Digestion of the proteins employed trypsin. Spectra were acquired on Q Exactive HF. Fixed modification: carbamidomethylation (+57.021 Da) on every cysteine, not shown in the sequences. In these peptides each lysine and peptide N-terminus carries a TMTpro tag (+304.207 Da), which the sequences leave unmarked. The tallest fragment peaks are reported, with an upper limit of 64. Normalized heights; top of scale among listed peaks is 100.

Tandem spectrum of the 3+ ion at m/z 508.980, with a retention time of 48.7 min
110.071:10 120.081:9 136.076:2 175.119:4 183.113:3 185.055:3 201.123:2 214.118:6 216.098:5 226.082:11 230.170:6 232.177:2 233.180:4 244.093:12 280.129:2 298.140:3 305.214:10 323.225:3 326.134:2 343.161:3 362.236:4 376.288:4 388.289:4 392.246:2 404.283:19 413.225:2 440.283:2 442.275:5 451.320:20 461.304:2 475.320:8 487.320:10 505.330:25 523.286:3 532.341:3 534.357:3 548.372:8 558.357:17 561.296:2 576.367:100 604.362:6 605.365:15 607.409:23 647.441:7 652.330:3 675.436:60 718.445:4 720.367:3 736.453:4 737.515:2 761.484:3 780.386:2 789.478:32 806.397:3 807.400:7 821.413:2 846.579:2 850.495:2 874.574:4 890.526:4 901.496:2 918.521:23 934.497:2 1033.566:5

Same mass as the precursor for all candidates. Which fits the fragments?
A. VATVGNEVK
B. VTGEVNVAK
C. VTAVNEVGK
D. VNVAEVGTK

Answer: C (VTAVNEVGK). Per candidate, the matched b and y ions number 6 for A, 3 for B, 10 for C and 2 for D.

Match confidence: confident
Ions assigned: 214.118 = int VN, 216.098 = int NE-28, 226.082 = int NE-18, 244.093 = int NE, 305.214 = cleaved tag, 343.161 = int VNE, 376.288 = a1, 404.283 = b1, 451.320 = y1, 487.320 = b2-18, 505.330 = b2, 548.372 = a3, 558.357 = b3-18, 576.367 = b3, 607.409 = y3, 647.441 = a4, 675.436 = b4, 718.445 = y4-18, 736.453 = y4, 761.484 = a5, 789.478 = b5, 850.495 = y5, 890.526 = a6, 901.496 = b6-17, 918.521 = b6